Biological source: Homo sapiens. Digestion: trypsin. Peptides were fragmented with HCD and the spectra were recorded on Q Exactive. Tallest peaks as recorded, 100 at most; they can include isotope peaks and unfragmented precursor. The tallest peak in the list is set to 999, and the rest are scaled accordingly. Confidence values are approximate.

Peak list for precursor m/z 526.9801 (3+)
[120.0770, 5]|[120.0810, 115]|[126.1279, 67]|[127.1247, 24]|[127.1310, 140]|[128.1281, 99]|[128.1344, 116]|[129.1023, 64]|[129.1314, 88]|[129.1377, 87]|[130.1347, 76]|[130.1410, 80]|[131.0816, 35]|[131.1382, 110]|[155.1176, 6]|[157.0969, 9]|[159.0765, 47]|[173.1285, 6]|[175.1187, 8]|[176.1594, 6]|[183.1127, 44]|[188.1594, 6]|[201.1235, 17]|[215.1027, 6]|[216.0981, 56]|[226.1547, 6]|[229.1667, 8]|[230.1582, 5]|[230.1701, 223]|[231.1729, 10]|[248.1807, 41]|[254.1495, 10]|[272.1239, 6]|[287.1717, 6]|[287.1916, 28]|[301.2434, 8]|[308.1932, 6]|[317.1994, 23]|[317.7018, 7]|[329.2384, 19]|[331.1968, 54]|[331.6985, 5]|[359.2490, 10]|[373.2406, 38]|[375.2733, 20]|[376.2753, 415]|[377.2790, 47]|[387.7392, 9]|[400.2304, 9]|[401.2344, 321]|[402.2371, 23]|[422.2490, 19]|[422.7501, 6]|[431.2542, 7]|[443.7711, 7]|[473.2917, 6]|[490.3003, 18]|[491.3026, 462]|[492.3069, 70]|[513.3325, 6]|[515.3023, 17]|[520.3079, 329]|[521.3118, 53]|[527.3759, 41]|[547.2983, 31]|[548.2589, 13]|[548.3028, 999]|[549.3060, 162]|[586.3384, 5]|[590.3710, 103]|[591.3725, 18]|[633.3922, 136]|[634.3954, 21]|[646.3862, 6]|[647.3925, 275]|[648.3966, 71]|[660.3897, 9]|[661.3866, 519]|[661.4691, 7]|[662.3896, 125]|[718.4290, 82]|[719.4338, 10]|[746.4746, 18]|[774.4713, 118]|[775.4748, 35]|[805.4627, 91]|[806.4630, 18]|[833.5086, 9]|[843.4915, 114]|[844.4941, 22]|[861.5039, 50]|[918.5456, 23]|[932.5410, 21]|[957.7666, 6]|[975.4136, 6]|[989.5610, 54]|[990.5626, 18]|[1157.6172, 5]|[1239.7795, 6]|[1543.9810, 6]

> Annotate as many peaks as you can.
376.28 → y1
491.30 → y2
590.37 → y3
647.39 → y4
718.43 → y5
805.46 → y6
918.55 → y7
287.19 → b1
401.23 → b2
548.30 → b3
661.39 → b4
774.47 → b5
861.50 → b6
932.54 → b7
989.56 → b8
359.25 → y1-NH3
473.29 → y2-H2O
843.49 → b6-H2O
373.24 → a2
520.31 → a3
633.39 → a4
746.47 → a5
833.51 → a6
129.10 → int GV-CO
131.08 → int SA-CO
157.10 → int GV
159.08 → int SA
173.13 → int LS-CO
183.11 → int LS-H2O
201.12 → int LS
215.10 → int VD
216.10 → int SAG
272.12 → int GVD
120.08 → imm F
230.17 → intact tag
126.13 → reporter ion
127.12 → reporter ion
127.13 → reporter ion
128.13 → reporter ion
128.13 → reporter ion
129.13 → reporter ion
129.14 → reporter ion
130.13 → reporter ion
130.14 → reporter ion
131.14 → reporter ion
231.17 → intact tag iso1
377.28 → y1 iso1
402.24 → b2 iso1
492.31 → y2 iso1
521.31 → a3 iso1
549.31 → b3 iso1
591.37 → y3 iso1
634.40 → a4 iso1
648.40 → y4 iso1
662.39 → b4 iso1
719.43 → y5 iso1
775.47 → b5 iso1
806.46 → y6 iso1
844.49 → b6-H2O iso1
990.56 → b8 iso1

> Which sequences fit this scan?
(+229.16)-GNFILSAGVDK(+229.16) - 0.99

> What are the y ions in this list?
y1, y2, y3, y4, y5, y6 and y7.

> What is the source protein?
F-box-like/WD repeat-containing protein TBL1XR1 (TBL1XR1, Q9BZK7), residues 278 to 288.

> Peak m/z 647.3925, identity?
The peak at m/z 647.3925 is assigned to y4, which represents the last 4 residues (GVDK), charge 1+.

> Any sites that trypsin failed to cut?
No missed sites.